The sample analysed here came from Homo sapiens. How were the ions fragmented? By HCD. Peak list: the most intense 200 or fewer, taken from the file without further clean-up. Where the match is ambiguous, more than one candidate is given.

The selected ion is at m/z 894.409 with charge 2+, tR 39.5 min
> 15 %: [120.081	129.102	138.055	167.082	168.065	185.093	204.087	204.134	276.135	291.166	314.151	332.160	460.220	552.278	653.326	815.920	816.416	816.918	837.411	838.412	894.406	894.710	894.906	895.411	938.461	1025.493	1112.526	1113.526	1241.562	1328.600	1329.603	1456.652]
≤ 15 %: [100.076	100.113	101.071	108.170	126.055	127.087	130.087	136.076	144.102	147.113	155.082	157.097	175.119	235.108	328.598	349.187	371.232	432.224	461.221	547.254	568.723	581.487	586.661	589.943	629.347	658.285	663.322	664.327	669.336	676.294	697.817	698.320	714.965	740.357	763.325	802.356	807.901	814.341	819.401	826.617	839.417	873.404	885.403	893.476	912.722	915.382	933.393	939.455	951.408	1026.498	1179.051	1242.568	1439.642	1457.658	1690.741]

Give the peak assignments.
147.113 y1 +K, 204.134 y2 +G, 291.166 y3 +S, 552.278 y6 +GGF, 653.326 y7 +T, 740.357 y8 +S, 837.411 y9 +P, 938.461 y10 +T, 1025.493 y11 +S, 1112.526 y12 +S, 1241.562 y13 +E, 1328.600 y14 +S, 1456.652 y15 +Q, 802.356 y16 2+ +F, 1690.741 y17 +S, 185.093 b2 +PS, 332.160 b3 +F, 460.220 b4 +Q, 547.254 b5 +S, 676.294 b6 +E, 763.325 b7 +S, 951.408 b9 +ST, 129.102 y1-H2O, 130.087 y1-NH3, 819.401 y9-H2O, 1439.642 y15-NH3, 167.082 b2-H2O, 314.151 b3-H2O, 658.285 b6-H2O, 933.393 b9-H2O, 157.097 a2, 432.224 a4, 885.403 precursor-H2O 2+, 894.406 precursor 2+, 235.108 internal SF, 276.135 internal FQ, 101.071 Q immonium, 120.081 F immonium, 461.221 b4 M+1, 838.412 y9 M+1, 839.417 y9 M+2, 894.906 precursor 2+ M+1, 895.411 precursor 2+ M+2, 1026.498 y11 M+1, 1113.526 y12 M+1, 1242.568 y13 M+1, 1329.603 y14 M+1, 1457.658 y15 M+1

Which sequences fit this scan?
- PSFQSESSTPSTGGFSGK - 0.99

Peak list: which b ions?
b2, b3, b4, b5, b6, b7 and b9.

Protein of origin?
Brefeldin A-inhibited guanine nucleotide-exchange protein 3 (ARFGEF3, Q5TH69), residues 1941 to 1958.

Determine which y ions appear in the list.
y1, y2, y3, y6, y7, y8, y9, y10, y11, y12, y13, y14, y15, y16 and y17.

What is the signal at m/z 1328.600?
The signal at m/z 1328.600 is annotated y14: the last 14 residues (SESSTPSTGGFSGK), charge 1+.